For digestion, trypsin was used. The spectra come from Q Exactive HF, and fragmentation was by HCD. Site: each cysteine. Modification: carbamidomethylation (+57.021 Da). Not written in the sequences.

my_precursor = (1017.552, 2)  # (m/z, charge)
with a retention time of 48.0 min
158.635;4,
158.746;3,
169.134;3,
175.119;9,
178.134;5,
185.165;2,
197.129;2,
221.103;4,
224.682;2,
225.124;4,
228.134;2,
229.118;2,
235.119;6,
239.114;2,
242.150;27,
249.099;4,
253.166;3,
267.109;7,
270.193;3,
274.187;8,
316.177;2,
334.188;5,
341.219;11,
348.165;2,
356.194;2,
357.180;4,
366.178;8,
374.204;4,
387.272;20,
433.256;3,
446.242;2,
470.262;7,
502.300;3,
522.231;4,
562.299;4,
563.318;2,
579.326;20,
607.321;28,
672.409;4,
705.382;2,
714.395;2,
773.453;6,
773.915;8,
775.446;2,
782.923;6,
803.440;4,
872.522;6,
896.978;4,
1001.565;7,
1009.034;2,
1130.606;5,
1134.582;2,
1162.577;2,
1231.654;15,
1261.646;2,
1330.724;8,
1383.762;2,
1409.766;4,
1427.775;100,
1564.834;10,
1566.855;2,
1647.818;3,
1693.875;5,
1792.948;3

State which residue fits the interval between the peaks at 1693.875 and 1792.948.
The spacing of 99.073 matches valine (V), whose residue mass is 99.068.

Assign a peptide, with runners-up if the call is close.
LQVEHPVTEEVTGIDLVR, probability 0.99

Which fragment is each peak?
PV-CO internal 169.134 | y1 175.119 | PV internal 197.129 | b2-NH3 225.124 | QV internal 228.134 | VE internal 229.118 | HP internal 235.119 | EH-CO internal 239.114 | b2 242.150 | EH-H2O internal 249.099 | EH internal 267.109 | y2 274.187 | HPV internal 334.188 | b3 341.219 | VEH-H2O internal 348.165 | QVE internal 357.180 | VEH internal 366.178 | y3 387.272 | b4 470.262 | y4 502.300 | a5 579.326 | b5 607.321 | y6 672.409 | y13-H2O 2+ 705.382 | y13 2+ 714.395 | y7 773.453 | y14-H2O 2+ 773.915 | a7 775.446 | y14 2+ 782.923 | b7 803.440 | y8 872.522 | y16 2+ 896.978 | y9 1001.565 | prec-NH3 2+ 1009.034 | y10 1130.606 | a10 1134.582 | b10 1162.577 | y11 1231.654 | b11 1261.646 | y12 1330.724 | y13-H2O 1409.766 | y13 1427.775 | y14 1564.834 | b15 1647.818 | y15 1693.875 | y16 1792.948

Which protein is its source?
biotin carboxylase (OGH68_23045, A0ABY6IAS3), residues 292 to 309.